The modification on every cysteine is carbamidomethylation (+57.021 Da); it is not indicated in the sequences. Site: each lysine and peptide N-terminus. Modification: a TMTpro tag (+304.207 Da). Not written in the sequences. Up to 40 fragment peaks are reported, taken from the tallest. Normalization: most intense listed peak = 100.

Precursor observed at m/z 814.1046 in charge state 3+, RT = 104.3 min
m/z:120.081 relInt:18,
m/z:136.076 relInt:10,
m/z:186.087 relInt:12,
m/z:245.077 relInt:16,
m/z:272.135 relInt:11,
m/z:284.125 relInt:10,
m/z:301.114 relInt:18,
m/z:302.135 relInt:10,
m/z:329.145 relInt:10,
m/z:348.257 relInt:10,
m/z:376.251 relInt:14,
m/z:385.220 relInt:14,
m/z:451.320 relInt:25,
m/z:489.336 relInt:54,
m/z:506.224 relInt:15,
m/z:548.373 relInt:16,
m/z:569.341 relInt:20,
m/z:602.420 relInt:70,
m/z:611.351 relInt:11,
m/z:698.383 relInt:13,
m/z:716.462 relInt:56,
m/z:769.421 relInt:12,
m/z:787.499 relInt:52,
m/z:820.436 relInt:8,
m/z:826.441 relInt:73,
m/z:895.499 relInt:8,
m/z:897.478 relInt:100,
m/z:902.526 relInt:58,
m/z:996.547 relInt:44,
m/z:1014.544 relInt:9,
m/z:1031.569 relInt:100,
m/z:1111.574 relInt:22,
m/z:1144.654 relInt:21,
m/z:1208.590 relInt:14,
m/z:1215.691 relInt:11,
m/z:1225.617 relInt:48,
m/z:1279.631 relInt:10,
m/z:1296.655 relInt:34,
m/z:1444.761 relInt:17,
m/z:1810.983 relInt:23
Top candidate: ALINADELANDVAGAEALLD[Dehydrated]R, fairly confident
Elemental formula: C99[13C]7H175N27[15N]2O36
Theoretical neutral mass: 2439.2930 Da
Intensity explained: 86%
Bonds covered: 18 of 20
Precursor neutral mass: 2439.292 Da
Peaks accounted for: {"186.087": "internal-NA", "245.077": "internal-DE", "272.135": "y2", "301.114": "internal-NAD", "329.145": "internal-NDV", "348.257": "a1", "376.251": "b1", "385.220": "y3", "489.336": "b2", "569.341": "y5", "602.420": "b3", "698.383": "y6", "716.462": "b4", "769.421": "y7", "787.499": "b5", "826.441": "y8", "897.478": "y9", "902.526": "b6", "996.547": "y10", "1014.544": "b7-NH3", "1031.569": "b7", "1111.574": "y11", "1144.654": "b8", "1208.590": "y12-NH3", "1215.691": "b9", "1225.617": "y12", "1279.631": "y13-NH3", "1296.655": "y13", "1444.761": "b11"}

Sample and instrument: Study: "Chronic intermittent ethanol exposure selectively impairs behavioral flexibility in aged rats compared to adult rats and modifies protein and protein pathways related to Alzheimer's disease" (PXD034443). Biological source: Rattus norvegicus. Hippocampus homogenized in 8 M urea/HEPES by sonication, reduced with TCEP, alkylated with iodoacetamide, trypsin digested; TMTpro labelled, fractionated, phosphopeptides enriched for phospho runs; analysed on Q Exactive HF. Sample details: material: hippocampus; time: young adult (8 weeks old at start); tmt mix: ethanol gavage and water gavage rats; fraction: 17. The proteins had been digested by trypsin. The mass spectrometer was Q Exactive HF.